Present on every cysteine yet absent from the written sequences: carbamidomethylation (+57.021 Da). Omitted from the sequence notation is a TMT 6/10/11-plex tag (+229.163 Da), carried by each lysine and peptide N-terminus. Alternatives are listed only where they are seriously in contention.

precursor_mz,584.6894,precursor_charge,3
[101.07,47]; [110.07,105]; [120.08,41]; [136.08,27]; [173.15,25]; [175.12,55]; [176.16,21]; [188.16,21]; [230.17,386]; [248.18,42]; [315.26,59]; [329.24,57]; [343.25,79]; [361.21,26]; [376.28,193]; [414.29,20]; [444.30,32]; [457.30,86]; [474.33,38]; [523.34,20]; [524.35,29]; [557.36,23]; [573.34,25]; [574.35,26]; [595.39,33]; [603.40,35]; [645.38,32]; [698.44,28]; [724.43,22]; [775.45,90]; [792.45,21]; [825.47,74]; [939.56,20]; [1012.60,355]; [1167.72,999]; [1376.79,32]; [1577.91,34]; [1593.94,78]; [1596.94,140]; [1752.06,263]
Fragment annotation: y1 = 376.28, b1 = 361.21, b8 = 1376.79, y5-17^2 = 523.34, prec = 1752.06, whole tag = 230.17
Best hit: MIESLTKDK
Reliability: probable
PTMs: only the fixed ones; Chemical formula: C69[13C]12H141N14[15N]3O22S; Precursor error: -0.4 ppm; Explained intensity: 25%; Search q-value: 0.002; Protein: RuvB-like 2 (RUVBL2, Q9Y230); Protein positions: 178-186; Neutral mass: 1751.046 Da; Residues whose order the peaks leave open: I2-D8

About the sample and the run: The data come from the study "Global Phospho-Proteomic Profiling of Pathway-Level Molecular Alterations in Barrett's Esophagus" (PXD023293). The sample originates from Homo sapiens. The sample: material: esophageal biopsy; multiplexed: Barrett's esophagus, paired adjacent normal and non-Barrett's control biopsies. The proteins were cleaved with trypsin. Tandem mass spectra were obtained on Q Exactive HF-X. Note that fragments of known charge are reported as if singly charged.